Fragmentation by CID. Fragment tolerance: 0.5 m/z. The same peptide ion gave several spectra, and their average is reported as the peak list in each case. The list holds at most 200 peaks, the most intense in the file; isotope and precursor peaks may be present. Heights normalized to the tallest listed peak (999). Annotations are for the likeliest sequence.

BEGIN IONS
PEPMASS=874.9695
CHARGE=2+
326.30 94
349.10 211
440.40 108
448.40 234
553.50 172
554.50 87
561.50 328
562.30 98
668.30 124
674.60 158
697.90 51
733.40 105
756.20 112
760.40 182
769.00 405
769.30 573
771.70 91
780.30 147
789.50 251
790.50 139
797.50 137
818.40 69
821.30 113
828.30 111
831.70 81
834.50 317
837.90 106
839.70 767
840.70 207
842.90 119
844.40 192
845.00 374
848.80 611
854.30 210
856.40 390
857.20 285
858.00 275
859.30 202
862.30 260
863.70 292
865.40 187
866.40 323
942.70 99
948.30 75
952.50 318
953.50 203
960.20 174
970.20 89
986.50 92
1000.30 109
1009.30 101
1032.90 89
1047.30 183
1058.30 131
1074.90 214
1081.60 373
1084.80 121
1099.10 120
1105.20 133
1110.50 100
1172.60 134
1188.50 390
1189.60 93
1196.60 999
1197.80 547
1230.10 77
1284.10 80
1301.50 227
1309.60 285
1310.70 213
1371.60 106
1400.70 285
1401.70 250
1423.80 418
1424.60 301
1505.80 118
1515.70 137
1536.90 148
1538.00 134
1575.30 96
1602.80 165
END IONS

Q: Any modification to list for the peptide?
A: The answer is no.

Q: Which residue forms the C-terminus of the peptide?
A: It is lysine (K).

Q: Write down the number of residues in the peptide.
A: Length: 15 residues.

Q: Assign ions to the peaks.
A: 349.10 is y3, 448.40 is y4, 561.50 is y5, 674.60 is y6, 789.50 is y7, 952.50 is y8, 1081.60 is y9, 1196.60 is y10, 1309.60 is y11, 1423.80 is y12, 1536.90 is y13, 769.30 is y13^2+, 818.40 is y14^2+, 326.30 is b3, 440.40 is b4, 553.50 is b5, 668.30 is b6, 797.50 is b7, 1188.50 is b10, 1400.70 is b12, 1515.70 is b13, 1602.80 is b14, 866.40 is precursor-H2O^2+, 790.50 is y7 isotope, 953.50 is y8 isotope, 1189.60 is b10 isotope, 1310.70 is y11 isotope, 1401.70 is b12 isotope, 1538.00 is y13 isotope

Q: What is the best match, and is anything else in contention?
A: IVINLDEYDIIVDSK
Conf.: 99%
Next best: none found

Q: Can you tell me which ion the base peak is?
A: m/z 1196.60 is identified as y10, representing the last 10 residues (DEYDIIVDSK), charge 1+.